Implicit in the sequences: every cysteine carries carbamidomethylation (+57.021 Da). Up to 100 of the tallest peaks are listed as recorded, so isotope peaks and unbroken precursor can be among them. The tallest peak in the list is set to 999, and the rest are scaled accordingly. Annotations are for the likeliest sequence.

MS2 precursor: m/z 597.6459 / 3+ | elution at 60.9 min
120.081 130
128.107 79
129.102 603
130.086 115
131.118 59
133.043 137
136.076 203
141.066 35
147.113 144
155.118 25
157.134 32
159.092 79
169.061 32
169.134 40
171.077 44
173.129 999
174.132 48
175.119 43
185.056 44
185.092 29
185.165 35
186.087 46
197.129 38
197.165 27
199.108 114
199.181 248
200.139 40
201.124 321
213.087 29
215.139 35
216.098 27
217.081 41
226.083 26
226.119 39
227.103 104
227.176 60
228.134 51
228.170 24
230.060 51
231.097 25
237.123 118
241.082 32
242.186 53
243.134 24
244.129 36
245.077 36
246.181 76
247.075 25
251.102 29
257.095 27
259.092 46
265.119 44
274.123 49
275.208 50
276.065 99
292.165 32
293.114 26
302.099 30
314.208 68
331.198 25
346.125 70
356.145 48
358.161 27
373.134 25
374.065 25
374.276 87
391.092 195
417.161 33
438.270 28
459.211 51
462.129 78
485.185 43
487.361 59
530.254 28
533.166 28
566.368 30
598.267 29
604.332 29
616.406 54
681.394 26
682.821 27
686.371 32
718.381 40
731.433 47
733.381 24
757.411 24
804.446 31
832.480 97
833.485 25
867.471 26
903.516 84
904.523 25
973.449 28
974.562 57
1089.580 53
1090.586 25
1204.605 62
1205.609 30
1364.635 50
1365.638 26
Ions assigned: {"129.102": "y1-18", "130.086": "y1-17", "133.043": "imm(C(cam))", "147.113": "y1", "173.129": "a2", "174.132": "a2+i", "201.124": "b2", "226.119": "int(AAT-18)", "228.170": "y2-18", "244.129": "int(AAT)", "246.181": "y2", "302.099": "int(DDA)", "314.208": "b3", "346.125": "int(TDE)", "358.161": "int(DEL)", "373.134": "int(DDAA)", "374.276": "y3", "391.092": "int(CDD)", "417.161": "int(ATDE)", "459.211": "int(TDEL)", "462.129": "int(CDDA)", "487.361": "y4", "616.406": "y5", "682.821": "y12^2", "731.433": "y6", "832.480": "y7", "833.485": "y7+i", "903.516": "y8", "904.523": "y8+i", "974.562": "y9", "1089.580": "y10", "1090.586": "y10+i", "1204.605": "y11", "1205.609": "y11+i", "1364.635": "y12", "1365.638": "y12+i"}
Match: SIIICDDAATDELKVK, probability 99%
Formula: C76H131N19O28S; Calculated monoisotopic mass: 1789.9132 Da; Precursor mass error: +1.5 ppm; Matched intensity: 56%; Cleavages seen: 14 of 15; From protein: Glucosamine-6-phosphate deaminase (nagB, Q73QV6); Taxon: Treponema denticola; Measured neutral mass: 1789.916 Da; Order taken from the database: S1-I2

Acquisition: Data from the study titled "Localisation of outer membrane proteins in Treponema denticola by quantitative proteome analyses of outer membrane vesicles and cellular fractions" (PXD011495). The sample was sourced from Treponema denticola ATCC 35405. Protein digestion was performed with trypsin. Setup: Q Exactive, HCD.